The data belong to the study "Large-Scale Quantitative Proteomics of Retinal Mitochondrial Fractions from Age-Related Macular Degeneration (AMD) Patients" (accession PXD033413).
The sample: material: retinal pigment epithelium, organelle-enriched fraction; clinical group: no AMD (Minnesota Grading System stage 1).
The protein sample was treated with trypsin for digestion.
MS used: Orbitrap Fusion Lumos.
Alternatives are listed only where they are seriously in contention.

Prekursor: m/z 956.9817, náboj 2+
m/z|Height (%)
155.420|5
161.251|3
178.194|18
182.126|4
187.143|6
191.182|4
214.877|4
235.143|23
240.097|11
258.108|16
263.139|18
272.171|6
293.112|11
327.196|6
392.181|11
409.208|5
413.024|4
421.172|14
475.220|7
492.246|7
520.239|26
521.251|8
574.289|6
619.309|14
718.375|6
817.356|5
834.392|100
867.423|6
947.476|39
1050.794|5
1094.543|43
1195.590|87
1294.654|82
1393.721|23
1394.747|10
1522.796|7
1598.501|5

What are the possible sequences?
VYEQVVTFLPAYAC(cam)PR
Assignment confidence: confident

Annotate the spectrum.
834.392	y7
1195.590	y10
1294.654	y11
1094.543	y9
947.476	y8
520.239	b4
235.143	a2
1393.721	y12
263.139	b2
258.108	internal EQ
421.172	internal YEQ
619.309	b5
293.112	internal YE
240.097	internal EQ-H2O
392.181	b3
492.246	a4
718.375	b6
272.171	y2

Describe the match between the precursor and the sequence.
Expected m/z 956.9849; deviation -3.4 ppm.

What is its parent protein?
Long-chain fatty acid transport protein 6 (SLC27A6, Q9Y2P4), residues 541 to 556.

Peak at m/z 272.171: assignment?
m/z 272.171 corresponds to y2, i.e. the last 2 residues (PR), charge 1+.

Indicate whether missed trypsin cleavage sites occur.
No.